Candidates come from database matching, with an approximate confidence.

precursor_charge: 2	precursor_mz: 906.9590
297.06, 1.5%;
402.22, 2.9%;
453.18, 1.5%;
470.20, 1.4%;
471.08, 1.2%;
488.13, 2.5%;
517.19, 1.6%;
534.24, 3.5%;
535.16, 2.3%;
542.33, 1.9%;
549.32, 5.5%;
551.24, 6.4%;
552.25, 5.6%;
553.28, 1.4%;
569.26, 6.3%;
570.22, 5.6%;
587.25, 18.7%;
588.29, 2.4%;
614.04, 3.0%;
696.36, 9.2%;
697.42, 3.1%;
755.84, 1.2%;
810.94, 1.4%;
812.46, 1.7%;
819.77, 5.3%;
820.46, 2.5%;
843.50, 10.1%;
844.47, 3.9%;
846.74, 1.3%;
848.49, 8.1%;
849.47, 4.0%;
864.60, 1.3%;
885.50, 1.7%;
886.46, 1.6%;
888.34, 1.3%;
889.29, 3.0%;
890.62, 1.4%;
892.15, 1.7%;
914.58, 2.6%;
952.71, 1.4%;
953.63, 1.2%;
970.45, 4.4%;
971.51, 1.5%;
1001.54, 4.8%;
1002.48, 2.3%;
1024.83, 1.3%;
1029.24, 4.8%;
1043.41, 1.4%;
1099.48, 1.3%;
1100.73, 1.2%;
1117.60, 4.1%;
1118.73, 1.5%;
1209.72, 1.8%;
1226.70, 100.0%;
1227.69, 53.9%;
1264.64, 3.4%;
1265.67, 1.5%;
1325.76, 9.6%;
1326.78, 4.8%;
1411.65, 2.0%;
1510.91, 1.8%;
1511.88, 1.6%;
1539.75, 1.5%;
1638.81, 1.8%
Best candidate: SSQGQVPQSAFFFQVR, probability 0.99
Elemental formula: C82H121N23O24 | Calculated monoisotopic mass: 1811.8955 Da | Error: +4.4 ppm | Intensity explained: 75% | Backbone bonds with an ion: 9 of 15 | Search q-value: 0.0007 | Protein match: Putative adhesin like-protein P146 (MHJ_0663, Q4A925) | Location: 1241-1256 | Taxon: Mesomycoplasma hyopneumoniae | Observed mass: 1811.903 Da
Peak identities:
297.06, 1.5% <unassigned>;
402.22, 2.9% <y3+>;
453.18, 1.5% <unassigned>;
470.20, 1.4% <unassigned>;
471.08, 1.2% <unassigned>;
488.13, 2.5% <b5+>;
517.19, 1.6% <unassigned>;
534.24, 3.5% <unassigned>;
535.16, 2.3% <unassigned>;
542.33, 1.9% <unassigned>;
549.32, 5.5% <y4+>;
551.24, 6.4% <unassigned>;
552.25, 5.6% <unassigned>;
553.28, 1.4% <unassigned>;
569.26, 6.3% <b6-H2O+>;
570.22, 5.6% <unassigned>;
587.25, 18.7% <b6+>;
588.29, 2.4% <b6+ iso1>;
614.04, 3.0% <y10++>;
696.36, 9.2% <y5+>;
697.42, 3.1% <y5+ iso1>;
755.84, 1.2% <unassigned>;
810.94, 1.4% <unassigned>;
812.46, 1.7% <b8+>;
819.77, 5.3% <unassigned>;
820.46, 2.5% <unassigned>;
843.50, 10.1% <y6+>;
844.47, 3.9% <y6+ iso1>;
846.74, 1.3% <unassigned>;
848.49, 8.1% <unassigned>;
849.47, 4.0% <unassigned>;
864.60, 1.3% <unassigned>;
885.50, 1.7% <unassigned>;
886.46, 1.6% <unassigned>;
888.34, 1.3% <unassigned>;
889.29, 3.0% <unassigned>;
890.62, 1.4% <unassigned>;
892.15, 1.7% <unassigned>;
914.58, 2.6% <y7+>;
952.71, 1.4% <unassigned>;
953.63, 1.2% <unassigned>;
970.45, 4.4% <b10+>;
971.51, 1.5% <b10+ iso1>;
1001.54, 4.8% <y8+>;
1002.48, 2.3% <y8+ iso1>;
1024.83, 1.3% <unassigned>;
1029.24, 4.8% <unassigned>;
1043.41, 1.4% <unassigned>;
1099.48, 1.3% <unassigned>;
1100.73, 1.2% <unassigned>;
1117.60, 4.1% <b11+>;
1118.73, 1.5% <b11+ iso1>;
1209.72, 1.8% <unassigned>;
1226.70, 100.0% <y10+>;
1227.69, 53.9% <y10+ iso1>;
1264.64, 3.4% <b12+>;
1265.67, 1.5% <b12+ iso1>;
1325.76, 9.6% <y11+>;
1326.78, 4.8% <y11+ iso1>;
1411.65, 2.0% <b13+>;
1510.91, 1.8% <unassigned>;
1511.88, 1.6% <unassigned>;
1539.75, 1.5% <b14+>;
1638.81, 1.8% <unassigned>

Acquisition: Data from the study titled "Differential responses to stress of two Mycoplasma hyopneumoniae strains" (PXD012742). Species in the dataset: Mesomycoplasma hyopneumoniae J and Mesomycoplasma hyopneumoniae 7448. The study compares proteome responses to heat and oxidative stress between a pathogenic (7448) and a non-pathogenic (J) strain of Mycoplasma hyopneumoniae. Cultures of each strain were grown under control or stress conditions, with biological replicates each analysed twice by LC-MS/MS. Sample details: strain: 7448; treatment: control (no stress). For digestion, trypsin was used. Instrument used: LTQ Orbitrap Elite. Fragmentation used: CID. Expect fragment mass errors of up to 0.5 m/z.